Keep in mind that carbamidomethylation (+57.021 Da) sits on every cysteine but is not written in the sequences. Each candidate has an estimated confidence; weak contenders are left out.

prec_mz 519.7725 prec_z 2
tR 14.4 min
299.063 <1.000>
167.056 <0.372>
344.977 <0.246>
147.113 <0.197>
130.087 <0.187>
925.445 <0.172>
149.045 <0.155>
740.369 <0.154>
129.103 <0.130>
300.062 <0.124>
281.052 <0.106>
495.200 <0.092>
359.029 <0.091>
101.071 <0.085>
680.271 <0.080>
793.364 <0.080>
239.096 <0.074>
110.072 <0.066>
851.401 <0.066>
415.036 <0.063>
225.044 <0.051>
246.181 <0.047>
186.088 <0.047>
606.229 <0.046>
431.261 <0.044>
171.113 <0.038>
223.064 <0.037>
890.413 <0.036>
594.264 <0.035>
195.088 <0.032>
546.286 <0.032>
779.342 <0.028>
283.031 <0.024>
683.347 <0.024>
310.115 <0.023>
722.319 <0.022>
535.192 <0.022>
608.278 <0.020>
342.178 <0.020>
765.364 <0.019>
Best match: IGQGHDNAVK - 99%
Mods: none
Chemical formula: C43H71N15O15
Calculated mass: 1037.5254 Da
Precursor error: +4.8 ppm
From protein: Protein RecA (recA, A0AA87NQ37)
Location: 314-323
Observed mass: 1037.530 Da
Fragment matches: 101.071 is Q immonium; 110.072 is H immonium; 129.103 is y1-H2O; 130.087 is y1-NH3; 147.113 is y1; 171.113 is b2; 246.181 is y2; 310.115 is internal GHD; 342.178 is y6 2+; 431.261 is y4; 546.286 is y5; 608.278 is b6; 683.347 is y6; 722.319 is b7; 740.369 is y7; 765.364 is a8; 793.364 is b8; 851.401 is y8-NH3; 925.445 is y9

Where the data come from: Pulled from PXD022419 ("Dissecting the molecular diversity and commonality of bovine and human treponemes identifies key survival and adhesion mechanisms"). Recorded for this sample: organism: Treponema sp. T19; material: cell pellet. The enzyme used for digestion was trypsin. MS used: Q Exactive.